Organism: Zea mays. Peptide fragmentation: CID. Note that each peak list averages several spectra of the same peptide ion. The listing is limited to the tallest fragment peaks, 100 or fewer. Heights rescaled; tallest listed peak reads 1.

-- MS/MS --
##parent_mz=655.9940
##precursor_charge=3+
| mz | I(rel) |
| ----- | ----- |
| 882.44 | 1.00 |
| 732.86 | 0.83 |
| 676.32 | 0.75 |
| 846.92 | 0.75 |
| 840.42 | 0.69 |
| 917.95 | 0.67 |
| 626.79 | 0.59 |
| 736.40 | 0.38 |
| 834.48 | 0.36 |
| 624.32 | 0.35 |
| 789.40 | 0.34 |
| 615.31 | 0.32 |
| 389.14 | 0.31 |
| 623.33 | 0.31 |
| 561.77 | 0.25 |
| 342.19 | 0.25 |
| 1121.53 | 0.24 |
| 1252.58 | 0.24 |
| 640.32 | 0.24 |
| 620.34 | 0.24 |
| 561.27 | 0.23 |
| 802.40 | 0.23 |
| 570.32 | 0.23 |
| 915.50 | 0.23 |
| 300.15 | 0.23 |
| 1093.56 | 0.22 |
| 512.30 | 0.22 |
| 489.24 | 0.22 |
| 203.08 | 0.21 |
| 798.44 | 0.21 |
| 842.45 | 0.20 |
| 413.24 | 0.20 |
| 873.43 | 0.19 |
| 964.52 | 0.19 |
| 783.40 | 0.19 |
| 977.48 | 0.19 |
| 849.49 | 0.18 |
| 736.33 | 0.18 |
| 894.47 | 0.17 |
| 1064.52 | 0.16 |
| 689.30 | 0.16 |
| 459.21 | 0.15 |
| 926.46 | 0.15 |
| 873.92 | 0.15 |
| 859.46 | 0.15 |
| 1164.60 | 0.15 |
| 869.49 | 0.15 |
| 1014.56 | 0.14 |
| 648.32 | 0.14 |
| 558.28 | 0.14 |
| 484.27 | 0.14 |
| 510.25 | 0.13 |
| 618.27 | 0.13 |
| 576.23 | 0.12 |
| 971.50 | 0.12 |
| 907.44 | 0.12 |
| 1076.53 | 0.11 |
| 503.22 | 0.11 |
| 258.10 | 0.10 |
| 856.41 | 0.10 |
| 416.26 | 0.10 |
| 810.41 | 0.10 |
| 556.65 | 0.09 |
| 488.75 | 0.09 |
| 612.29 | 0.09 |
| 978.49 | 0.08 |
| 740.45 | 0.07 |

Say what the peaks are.
416.26  y3 +IQR
620.34  y5 +GF
783.40  y6 +Y
840.42  y7 +G
977.48  y8 +H
489.24  y8^2
1064.52  y9 +S
1121.53  y10 +G
561.27  y10^2
1252.58  y11 +M
626.79  y11^2
676.32  y12^2 +V
732.86  y13^2 +L
789.40  y14^2 +L
846.92  y15^2 +D
882.44  y16^2 +A
917.95  y17^2 +A
203.08  b2 +MA
389.14  b4 +AD
615.31  b6 +LL
618.27  y11-17^2
873.43  y16-18^2
873.92  y16-17^2
258.10  internal-AAD
300.15  internal-ADL
342.19  internal-DLL
413.24  internal-ADLL
561.77  y10^2 iso1
978.49  y8 iso1

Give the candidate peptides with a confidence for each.
MAADLLVMGSHGYGFIQR 0.99

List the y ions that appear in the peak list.
y3, y5, y6, y7, y8, y9, y10, y11, y12, y13, y14, y15, y16 and y17.

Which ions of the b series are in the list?
b2, b4 and b6.

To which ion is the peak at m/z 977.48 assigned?
m/z: 977.48 | Ion: y8 | Description: the last 8 residues (HGYGFIQR), charge 1+

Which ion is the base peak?
The m/z 882.44 peak is y16^2, meaning the last 16 residues (ADLLVMGSHGYGFIQR), charge 2+.